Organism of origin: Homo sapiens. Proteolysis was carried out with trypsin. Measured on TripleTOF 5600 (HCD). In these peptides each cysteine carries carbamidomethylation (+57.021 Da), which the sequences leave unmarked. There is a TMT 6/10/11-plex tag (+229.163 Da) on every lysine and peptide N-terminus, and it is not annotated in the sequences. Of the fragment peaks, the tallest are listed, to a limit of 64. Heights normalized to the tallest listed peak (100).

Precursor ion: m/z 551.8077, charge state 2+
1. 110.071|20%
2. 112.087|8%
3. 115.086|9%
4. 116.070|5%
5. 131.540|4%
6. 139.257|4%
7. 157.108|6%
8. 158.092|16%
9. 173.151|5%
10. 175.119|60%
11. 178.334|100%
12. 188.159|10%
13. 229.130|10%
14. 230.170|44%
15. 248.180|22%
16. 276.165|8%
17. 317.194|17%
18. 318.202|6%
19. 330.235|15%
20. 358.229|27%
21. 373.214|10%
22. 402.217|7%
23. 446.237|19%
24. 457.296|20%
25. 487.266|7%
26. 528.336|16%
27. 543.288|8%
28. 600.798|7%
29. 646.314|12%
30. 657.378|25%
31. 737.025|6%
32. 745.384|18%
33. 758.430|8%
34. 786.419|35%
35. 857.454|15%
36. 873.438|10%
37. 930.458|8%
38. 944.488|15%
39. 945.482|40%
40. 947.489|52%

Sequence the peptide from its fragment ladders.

A precursor at m/z 551.8077 with charge 2+ means a neutral mass of 1101.601 Da.

Take water plus a proton (19.018) as the start and read the y series from the C-terminus:
y1 175.119: +156.101 = R
y3 317.194: +142.075 = tentatively A + A
y4 446.237: +129.043 = E
y6 646.314: +200.077 = tentatively A + E, order unknown
y7 745.384: +99.070 = V
From the final y ion to the full peptide (MH+): 357.22 = Q with the terminal +229.16

b ladder, read from the N-terminal end, beginning with a proton (1.007):
b1 358.229: +357.222 = Q with the terminal +229.16
b2 457.296: +99.067 = V
b3 528.336: +71.040 = A
b4 657.378: +129.042 = E
b5 786.419: +129.041 = E
b6 857.454: +71.035 = A
Beyond the last b ion, up to the whole peptide (MH+, less water): 227.14 = tentatively A + R, or L/I + N, or Q + V, order unknown

From b 857.454, y 175.119 and the neutral mass: 71.04 = A

The matched sequence, QVAEEAAR, has a theoretical mass of 1101.598 Da.

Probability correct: 99%
Explained peaks: y1 175.119 | y3 317.194 | y4 446.237 | y6 646.314 | y7 745.384 | b1 358.229 | b2 457.296 | b3 528.336 | b4 657.378 | b5 786.419 | b6 857.454 | y1-18 157.108 | y1-17 158.092 | y2-17 229.130 | a1 330.235 | a5 758.430 | precursor-17(2+) 543.288 | imm(R-17) 112.087 | intact tag 230.170